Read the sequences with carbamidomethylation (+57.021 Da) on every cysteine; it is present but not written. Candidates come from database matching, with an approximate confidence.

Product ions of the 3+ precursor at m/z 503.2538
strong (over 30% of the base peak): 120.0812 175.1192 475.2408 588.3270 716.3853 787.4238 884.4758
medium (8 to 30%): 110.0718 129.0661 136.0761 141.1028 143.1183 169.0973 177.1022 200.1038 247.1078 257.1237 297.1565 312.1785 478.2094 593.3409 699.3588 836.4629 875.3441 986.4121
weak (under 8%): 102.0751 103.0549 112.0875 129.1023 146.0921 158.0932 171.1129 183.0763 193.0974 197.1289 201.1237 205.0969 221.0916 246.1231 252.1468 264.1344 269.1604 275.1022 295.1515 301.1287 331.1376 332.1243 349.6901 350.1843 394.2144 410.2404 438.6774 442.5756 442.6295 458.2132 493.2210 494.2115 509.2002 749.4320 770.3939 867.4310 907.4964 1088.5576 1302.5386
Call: GAQYGFPAQIYHR
Est. probability: 99%
Not ruled out: none in contention
Calculated monoisotopic mass: 1506.7368 Da; Share of listed intensity explained: 77%; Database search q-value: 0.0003
Explained peaks: 175.1192 -> y1 +R, 312.1785 -> y2 +H, 475.2408 -> y3 +Y, 588.3270 -> y4 +I, 716.3853 -> y5 +Q, 787.4238 -> y6 +A, 394.2144 -> y6^2, 884.4758 -> y7 +P, 1088.5576 -> y9 +GF, 129.0661 -> b2 +GA, 257.1237 -> b3 +Q, 158.0932 -> y1-17, 295.1515 -> y2-17, 458.2132 -> y3-17, 699.3588 -> y5-17, 350.1843 -> y5-17^2, 770.3939 -> y6-17, 141.1028 -> int(PA-28), 169.0973 -> int(PA), 177.1022 -> int(GF-28), 193.0974 -> int(YG-28), 200.1038 -> int(AQ), 205.0969 -> int(GF), 221.0916 -> int(YG), 297.1565 -> int(PAQ), 301.1287 -> int(YH), 410.2404 -> int(PAQI), 110.0718 -> immonium H, 112.0875 -> immonium R-17, 120.0812 -> immonium F, 136.0761 -> immonium Y
Probable second peptide in the scan: VASGVGLFTR/2 at m/z 503.79, with 171.1129 -> b2, 593.3409 -> y5, 749.4320 -> y7, 836.4629 -> y8, 907.4964 -> y9

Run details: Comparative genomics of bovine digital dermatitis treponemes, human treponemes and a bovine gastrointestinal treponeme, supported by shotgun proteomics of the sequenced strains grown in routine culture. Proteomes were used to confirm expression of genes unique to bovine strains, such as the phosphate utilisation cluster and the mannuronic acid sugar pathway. Digested with trypsin. Tandem mass spectra were obtained on Q Exactive.